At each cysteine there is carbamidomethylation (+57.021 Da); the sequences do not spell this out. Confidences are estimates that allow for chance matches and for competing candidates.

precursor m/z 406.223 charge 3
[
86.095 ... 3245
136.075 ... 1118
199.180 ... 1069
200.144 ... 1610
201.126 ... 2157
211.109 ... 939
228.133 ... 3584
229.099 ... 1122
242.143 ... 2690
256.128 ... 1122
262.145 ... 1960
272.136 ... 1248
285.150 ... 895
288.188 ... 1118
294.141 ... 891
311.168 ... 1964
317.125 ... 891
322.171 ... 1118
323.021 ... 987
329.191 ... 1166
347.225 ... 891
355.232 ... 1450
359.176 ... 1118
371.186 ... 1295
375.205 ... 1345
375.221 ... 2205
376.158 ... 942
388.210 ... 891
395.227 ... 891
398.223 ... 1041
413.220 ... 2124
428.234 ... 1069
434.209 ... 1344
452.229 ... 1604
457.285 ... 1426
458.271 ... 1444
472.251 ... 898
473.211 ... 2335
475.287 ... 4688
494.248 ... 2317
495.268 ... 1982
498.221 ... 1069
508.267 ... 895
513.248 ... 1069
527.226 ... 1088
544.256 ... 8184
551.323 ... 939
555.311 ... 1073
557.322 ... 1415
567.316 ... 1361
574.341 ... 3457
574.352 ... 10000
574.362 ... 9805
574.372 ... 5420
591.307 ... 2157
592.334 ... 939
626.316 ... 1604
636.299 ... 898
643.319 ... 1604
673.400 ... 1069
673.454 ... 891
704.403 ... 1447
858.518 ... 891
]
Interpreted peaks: 347.23 y3 +TVK, 475.29 y4 +Q, 574.35 y5 +V, 858.52 y8 +NAV, 495.27 y9++ +M, 228.13 b2 +NL, 359.18 b3 +M, 473.21 b4 +N, 544.26 b5 +A, 643.32 b6 +V, 457.29 y4-H2O, 557.32 y5-NH3, 211.11 b2-NH3, 527.23 b5-NH3, 317.13 MNA internal, 86.10 Imm-L/I
Shortlist:
- NLMNAVVQTVK, secure
Formula: C52H93N15O16S | Monoisotopic mass: 1215.6645 Da | Share of listed intensity explained: 36% | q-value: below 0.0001 | Observed mass: 1215.647 Da

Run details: Organism of origin: Homo sapiens. One-shot shotgun proteome profiling of a human induced pluripotent stem cell line without prefractionation, using a long monolithic silica C18 capillary column and a long gradient. Measurements were made in triplicate to build a customised protein database. Sample details: strain: 201B7 induced pluripotent stem cell line (passage 32); material: cell lysate tryptic digest. Protease used: trypsin. Mass spectrometer: TripleTOF 5600.